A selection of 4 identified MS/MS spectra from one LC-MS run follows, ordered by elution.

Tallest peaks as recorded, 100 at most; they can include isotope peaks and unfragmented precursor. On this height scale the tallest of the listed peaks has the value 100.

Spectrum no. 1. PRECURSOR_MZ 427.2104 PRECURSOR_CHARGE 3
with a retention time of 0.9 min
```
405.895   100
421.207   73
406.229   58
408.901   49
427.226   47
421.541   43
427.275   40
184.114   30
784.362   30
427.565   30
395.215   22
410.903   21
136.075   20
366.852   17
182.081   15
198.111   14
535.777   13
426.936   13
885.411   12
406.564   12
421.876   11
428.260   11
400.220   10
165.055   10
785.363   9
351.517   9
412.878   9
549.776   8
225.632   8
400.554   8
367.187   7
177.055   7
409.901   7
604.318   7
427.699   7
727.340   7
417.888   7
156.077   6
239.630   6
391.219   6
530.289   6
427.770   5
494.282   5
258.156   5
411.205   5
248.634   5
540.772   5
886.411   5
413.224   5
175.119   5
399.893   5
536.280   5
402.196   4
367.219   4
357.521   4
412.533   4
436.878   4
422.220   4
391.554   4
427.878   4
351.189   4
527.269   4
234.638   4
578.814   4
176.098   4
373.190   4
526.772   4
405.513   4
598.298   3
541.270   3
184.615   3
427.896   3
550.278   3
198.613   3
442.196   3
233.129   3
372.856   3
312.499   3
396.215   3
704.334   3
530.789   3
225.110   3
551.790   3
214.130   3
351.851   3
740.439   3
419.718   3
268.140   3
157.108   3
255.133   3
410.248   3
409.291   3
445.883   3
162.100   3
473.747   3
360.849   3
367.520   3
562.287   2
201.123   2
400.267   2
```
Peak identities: [(182.081, "y1 +Y"), (442.196, "y3 +PY"), (598.298, "y4 +R"), (727.340, "y5 +E"), (784.362, "y6 +G"), (885.411, "y7 +T"), (258.156, "b2 +RT"), (395.215, "b3 +H"), (198.111, "b3 2+"), (248.634, "b4 2+ +T"), (419.718, "b7 2+ +GER"), (549.776, "b9 2+ +PY"), (239.630, "b4-H2O 2+"), (268.140, "b5-H2O 2+"), (411.205, "b7-NH3 2+"), (540.772, "b9-H2O 2+"), (367.219, "a3"), (421.207, "parent-H2O 3+"), (136.075, "immonium Y"), (198.613, "b3 2+ M+1"), (396.215, "b3 M+1"), (421.541, "parent-H2O 3+ M+1"), (421.876, "parent-H2O 3+ M+2"), (541.270, "b9-H2O 2+ M+1"), (550.278, "b9 2+ M+1"), (785.363, "y6 M+1"), (886.411, "y7 M+1")]
Peptide: RTHTGERPYY
Chance of being right: 0.99
Alternative assignments: none close
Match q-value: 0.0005 | Protein match: Zinc finger protein 143 (ZNF143, P52747)

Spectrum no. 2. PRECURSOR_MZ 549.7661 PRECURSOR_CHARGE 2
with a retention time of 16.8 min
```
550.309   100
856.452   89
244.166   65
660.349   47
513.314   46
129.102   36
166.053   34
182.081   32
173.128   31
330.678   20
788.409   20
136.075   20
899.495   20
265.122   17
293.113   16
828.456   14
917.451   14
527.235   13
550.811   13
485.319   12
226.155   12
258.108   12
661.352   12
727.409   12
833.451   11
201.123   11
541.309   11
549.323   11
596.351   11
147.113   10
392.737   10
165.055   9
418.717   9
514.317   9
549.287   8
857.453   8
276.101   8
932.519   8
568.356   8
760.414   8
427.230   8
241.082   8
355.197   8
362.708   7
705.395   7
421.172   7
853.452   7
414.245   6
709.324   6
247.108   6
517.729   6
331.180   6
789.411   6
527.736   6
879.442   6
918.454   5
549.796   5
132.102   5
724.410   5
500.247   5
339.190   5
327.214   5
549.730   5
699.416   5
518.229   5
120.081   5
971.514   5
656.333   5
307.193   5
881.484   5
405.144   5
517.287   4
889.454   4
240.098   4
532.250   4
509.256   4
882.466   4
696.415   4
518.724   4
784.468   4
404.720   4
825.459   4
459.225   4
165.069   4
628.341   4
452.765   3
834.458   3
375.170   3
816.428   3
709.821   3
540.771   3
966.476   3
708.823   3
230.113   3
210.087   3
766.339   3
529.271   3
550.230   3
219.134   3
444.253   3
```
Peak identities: [(182.081, "y1 +Y"), (327.214, "b3 +RVA"), (414.245, "b4 +S"), (513.314, "b5 +V"), (660.349, "b6 +M(+15.99)"), (330.678, "b6 2+"), (788.409, "b7 +Q"), (917.451, "b8 +E"), (459.225, "b8 2+"), (293.113, "y2-H2O"), (421.172, "y3-H2O"), (596.351, "b6-CH4SO"), (724.410, "b7-CH4SO"), (853.452, "b8-CH4SO"), (485.319, "a5"), (760.414, "a7"), (889.454, "a8"), (375.170, "int(VM(+15.99)Q)"), (405.144, "int(M(+15.99)QE)"), (136.075, "immonium Y"), (331.180, "b6 2+ M+1"), (514.317, "b5 M+1"), (661.352, "b6 M+1"), (789.411, "b7 M+1"), (918.454, "b8 M+1")]
Peptide: RVASVM(+15.99)QEY
Chance of being right: 0.99
Alternative assignments: none close
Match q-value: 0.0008 | Protein match: Proteasome subunit alpha type-2 (PSMA2, P25787)

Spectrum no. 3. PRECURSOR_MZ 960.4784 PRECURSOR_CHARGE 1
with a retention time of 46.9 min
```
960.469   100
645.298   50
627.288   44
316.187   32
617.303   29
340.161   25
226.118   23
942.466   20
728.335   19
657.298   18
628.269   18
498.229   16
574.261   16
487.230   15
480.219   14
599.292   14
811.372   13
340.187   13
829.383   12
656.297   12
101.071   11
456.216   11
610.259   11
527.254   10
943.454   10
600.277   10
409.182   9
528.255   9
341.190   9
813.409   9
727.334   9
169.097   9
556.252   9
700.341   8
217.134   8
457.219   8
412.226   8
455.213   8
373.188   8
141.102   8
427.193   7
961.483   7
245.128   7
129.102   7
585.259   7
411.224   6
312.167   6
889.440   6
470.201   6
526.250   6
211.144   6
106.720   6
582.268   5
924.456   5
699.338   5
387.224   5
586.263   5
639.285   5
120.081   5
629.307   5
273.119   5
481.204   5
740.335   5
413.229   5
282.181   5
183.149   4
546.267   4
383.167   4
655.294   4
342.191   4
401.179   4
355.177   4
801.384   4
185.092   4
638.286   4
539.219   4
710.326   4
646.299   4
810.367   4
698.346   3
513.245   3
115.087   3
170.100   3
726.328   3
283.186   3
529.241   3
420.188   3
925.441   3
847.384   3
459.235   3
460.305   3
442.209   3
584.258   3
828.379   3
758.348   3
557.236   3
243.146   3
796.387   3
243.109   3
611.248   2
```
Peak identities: [(316.187, "y3 +PSL"), (387.224, "y4 +A"), (813.409, "y8"), (245.128, "b2 +FP"), (373.188, "b3 +Q"), (487.230, "b4 +N"), (574.261, "b5 +S"), (645.298, "b6 +A"), (829.383, "b8 +PS"), (698.346, "y7-H2O"), (796.387, "y8-NH3"), (470.201, "b4-NH3"), (556.252, "b5-H2O"), (557.236, "b5-NH3"), (627.288, "b6-H2O"), (628.269, "b6-NH3"), (811.372, "b8-H2O"), (217.134, "a2"), (459.235, "a4"), (546.267, "a5"), (617.303, "a6"), (801.384, "a8"), (942.466, "parent-H2O"), (943.454, "parent-NH3"), (273.119, "int(NSA)"), (340.161, "int(PQN)"), (401.179, "int(QNSA)"), (427.193, "int(PQNS)"), (498.229, "int(PQNSA)"), (101.071, "immonium Q"), (120.081, "immonium F"), (646.299, "b6 M+1")]
Peptide: FPQNSAPSL
Chance of being right: 0.99
Alternative assignments: none close
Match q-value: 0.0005 | Protein match: DnaJ homolog subfamily C member 30, mitochondrial (DNAJC30, Q96LL9)

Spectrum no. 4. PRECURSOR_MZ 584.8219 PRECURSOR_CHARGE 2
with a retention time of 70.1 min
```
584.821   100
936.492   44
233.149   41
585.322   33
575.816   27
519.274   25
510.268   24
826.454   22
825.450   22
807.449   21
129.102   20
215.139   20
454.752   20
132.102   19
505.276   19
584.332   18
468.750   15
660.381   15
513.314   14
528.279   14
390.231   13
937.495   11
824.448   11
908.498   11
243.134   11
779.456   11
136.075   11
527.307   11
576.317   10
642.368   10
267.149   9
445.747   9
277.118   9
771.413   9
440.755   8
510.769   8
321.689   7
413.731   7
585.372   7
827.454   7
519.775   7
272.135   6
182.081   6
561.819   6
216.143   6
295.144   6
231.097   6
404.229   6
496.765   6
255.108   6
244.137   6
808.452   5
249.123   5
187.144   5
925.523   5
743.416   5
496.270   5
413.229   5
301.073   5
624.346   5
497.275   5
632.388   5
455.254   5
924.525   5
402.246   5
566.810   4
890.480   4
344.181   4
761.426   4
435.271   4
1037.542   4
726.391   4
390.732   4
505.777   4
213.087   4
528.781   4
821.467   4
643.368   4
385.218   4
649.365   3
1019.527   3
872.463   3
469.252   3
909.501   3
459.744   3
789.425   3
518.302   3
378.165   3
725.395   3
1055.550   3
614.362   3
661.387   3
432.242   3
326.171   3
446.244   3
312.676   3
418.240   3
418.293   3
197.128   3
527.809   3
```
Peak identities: [(132.102, "y1 +L"), (233.149, "y2 +T"), (527.307, "y8 2+"), (272.135, "b2 +DR"), (385.218, "b3 +L"), (513.314, "b4 +K"), (660.381, "b5 +F"), (807.449, "b6 +F"), (404.229, "b6 2+"), (936.492, "b7 +E"), (468.750, "b7 2+"), (1037.542, "b8 +T"), (519.274, "b8 2+"), (215.139, "y2-H2O"), (344.181, "y3-H2O"), (518.302, "y8-H2O 2+"), (255.108, "b2-NH3"), (642.368, "b5-H2O"), (321.689, "b5-H2O 2+"), (459.744, "b7-H2O 2+"), (1019.527, "b8-H2O"), (510.268, "b8-H2O 2+"), (632.388, "a5"), (779.456, "a6"), (908.498, "a7"), (575.816, "parent-H2O 2+"), (584.821, "parent 2+"), (213.087, "int(ET-H2O)"), (231.097, "int(ET)"), (249.123, "int(FE-CO)"), (267.149, "int(FF-CO)"), (277.118, "int(FE)"), (295.144, "int(FF)"), (378.165, "int(FET)"), (216.143, "y2-H2O M+1"), (469.252, "b7 2+ M+1"), (510.769, "b8-H2O 2+ M+1"), (519.775, "b8 2+ M+1"), (527.809, "y8 2+ M+1"), (576.317, "parent-H2O 2+ M+1"), (585.322, "parent 2+ M+1"), (643.368, "b5-H2O M+1"), (661.387, "b5 M+1"), (808.452, "b6 M+1"), (909.501, "a7 M+1"), (937.495, "b7 M+1")]
Peptide: DRLKFFETL
Chance of being right: 0.99
Alternative assignments: none close
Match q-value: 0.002 | Protein match: Mitogen-activated protein kinase kinase kinase 4 (MAP3K4, Q9Y6R4)

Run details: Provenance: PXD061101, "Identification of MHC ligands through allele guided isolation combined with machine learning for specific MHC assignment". Organism: Homo sapiens. The study tests how the acetonitrile concentration used to elute MHC class I ligands from C18 cartridges changes which ligands are recovered, including modified peptides and allele-specific ligands. Immunoprecipitated MHC eluates from one cell line lysate were split and eluted with 5%, 20%, 35%, 50% acetonitrile or a sequential mix. The data also support a new MHC class I ligand prediction algorithm. Conditions of this sample: strain: LP-1; material: cell line MHC class I immunopeptides; extract: 35% acetonitrile C18 elution. Undigested sample; no protease applied. Peptides were fragmented with HCD and the spectra were recorded on Q Exactive.